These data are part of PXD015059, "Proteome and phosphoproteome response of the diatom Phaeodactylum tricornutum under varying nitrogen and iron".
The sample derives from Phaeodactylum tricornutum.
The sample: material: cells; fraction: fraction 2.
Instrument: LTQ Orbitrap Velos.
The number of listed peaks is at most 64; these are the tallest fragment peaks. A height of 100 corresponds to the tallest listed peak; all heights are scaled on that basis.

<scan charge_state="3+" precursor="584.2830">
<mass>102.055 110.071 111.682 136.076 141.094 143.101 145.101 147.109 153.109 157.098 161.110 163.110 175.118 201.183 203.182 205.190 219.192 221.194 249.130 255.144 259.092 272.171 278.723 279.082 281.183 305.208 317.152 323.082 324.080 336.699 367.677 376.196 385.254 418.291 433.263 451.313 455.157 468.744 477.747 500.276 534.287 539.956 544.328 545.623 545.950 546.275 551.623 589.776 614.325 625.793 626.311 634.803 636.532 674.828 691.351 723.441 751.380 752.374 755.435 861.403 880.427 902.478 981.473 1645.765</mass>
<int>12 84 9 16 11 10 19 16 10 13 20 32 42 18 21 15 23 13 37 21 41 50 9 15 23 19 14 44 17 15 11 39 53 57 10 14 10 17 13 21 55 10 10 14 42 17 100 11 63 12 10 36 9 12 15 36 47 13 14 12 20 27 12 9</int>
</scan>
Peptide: [iTRAQ8plex]-LGS[Phospho]QTEHNDIPR
Probability correct: 0.95
Monoisotopic mass: 1749.8354 Da
Matched intensity: 51%
Backbone bonds with an ion: 9 of 11
Measured neutral mass: 1749.827 Da
Marked peaks:
imm. E 102.055
imm. H 110.071
y1 175.118
y2-NH3 255.144
y2 272.171
cleaved tag 305.208
y6-NH3^2 367.677
y6^2 376.196
y3 385.254
b1 418.291
y4 500.276
b3-H3PO4 544.328
y9-H2O^2 546.275
p-H3PO4^3 551.623
y10-H3PO4^2 589.776
y5 614.325
b9-H3PO4^2 634.803
b10-H3PO4^2 691.351
y6 751.380
b4-H2O 752.374
y7 880.427
b6-H3PO4 902.478
y8 981.473